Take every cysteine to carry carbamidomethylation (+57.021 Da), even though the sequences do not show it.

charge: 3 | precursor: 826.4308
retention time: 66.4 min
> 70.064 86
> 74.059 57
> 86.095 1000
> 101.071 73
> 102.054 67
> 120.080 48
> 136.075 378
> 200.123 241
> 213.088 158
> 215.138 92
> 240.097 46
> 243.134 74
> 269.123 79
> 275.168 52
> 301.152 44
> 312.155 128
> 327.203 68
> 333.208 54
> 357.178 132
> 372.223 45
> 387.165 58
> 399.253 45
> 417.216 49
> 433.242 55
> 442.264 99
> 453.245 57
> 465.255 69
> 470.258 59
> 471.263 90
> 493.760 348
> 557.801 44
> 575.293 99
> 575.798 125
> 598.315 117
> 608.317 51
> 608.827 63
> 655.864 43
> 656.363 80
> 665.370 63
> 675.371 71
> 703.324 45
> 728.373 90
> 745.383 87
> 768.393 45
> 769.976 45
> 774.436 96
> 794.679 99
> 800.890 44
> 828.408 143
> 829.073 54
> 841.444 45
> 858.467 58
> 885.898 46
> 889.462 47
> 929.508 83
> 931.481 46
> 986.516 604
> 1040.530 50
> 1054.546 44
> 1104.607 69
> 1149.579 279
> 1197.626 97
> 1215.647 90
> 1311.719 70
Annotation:
  74.059 y1++ +K
  275.168 y3 +GA
  433.242 y5 +SA
  675.371 y7 +IE
  774.436 y8 +V
  889.462 y9 +D
  986.516 y10 +P
  493.760 y10++
  1149.579 y11 +Y
  575.293 y11++
  243.134 b2 +LE
  357.178 b3 +N
  470.258 b4 +I
  598.315 b5 +Q
  745.383 b6 +F
  858.467 b7 +L
  929.508 b8 +A
  1215.647 b11 +QGT
  931.481 y18-H2O++
  728.373 b6-NH3
  841.444 b7-NH3
  1040.530 b9-NH3
  1197.626 b11-H2O
  1311.719 b12-NH3
  215.138 a2
  442.264 a4
  213.088 int(PD)
  312.155 int(PDV)
  70.064 Imm-P
  86.095 Imm-L/I
  101.071 Imm-Q
  102.054 Imm-E
  120.080 Imm-F
  136.075 Imm-Y
  575.798 y11++ isotope
Sequence: LENIQFLAQGTIYPDVIESAGAK 0.99
Modifications: none; Precursor error: -5.8 ppm; Explained intensity: 72%; Bonds covered: 16 of 22; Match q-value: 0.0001; Protein: GMP synthase [glutamine-hydrolyzing] (guaA, A0A7L9GGA8); Location: 326-348; Neutral mass: 2476.271 Da

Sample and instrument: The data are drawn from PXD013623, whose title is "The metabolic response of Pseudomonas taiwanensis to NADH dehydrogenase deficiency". Sample origin: Pseudomonas taiwanensis. Experimental condition: strain: VLB120; material: cells. Enzyme: trypsin. MS used: 6550 iFunnel Q-TOF LC/MS.